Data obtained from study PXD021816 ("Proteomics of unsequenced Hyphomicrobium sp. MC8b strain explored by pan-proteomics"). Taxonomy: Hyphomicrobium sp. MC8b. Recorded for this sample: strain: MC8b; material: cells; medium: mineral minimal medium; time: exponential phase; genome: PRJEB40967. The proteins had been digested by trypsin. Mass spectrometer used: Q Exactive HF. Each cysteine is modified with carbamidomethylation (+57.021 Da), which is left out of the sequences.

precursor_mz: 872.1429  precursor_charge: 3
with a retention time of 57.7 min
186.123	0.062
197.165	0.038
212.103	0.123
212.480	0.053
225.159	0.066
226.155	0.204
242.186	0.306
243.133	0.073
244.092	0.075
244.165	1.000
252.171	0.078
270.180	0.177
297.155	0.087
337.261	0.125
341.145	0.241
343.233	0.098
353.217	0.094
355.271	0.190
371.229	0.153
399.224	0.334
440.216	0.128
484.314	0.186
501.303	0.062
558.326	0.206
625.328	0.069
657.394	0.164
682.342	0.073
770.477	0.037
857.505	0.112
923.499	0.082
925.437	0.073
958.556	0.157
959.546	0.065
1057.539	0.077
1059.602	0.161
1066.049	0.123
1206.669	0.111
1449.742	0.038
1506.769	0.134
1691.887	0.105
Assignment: none found
Neutral mass: 2613.407 Da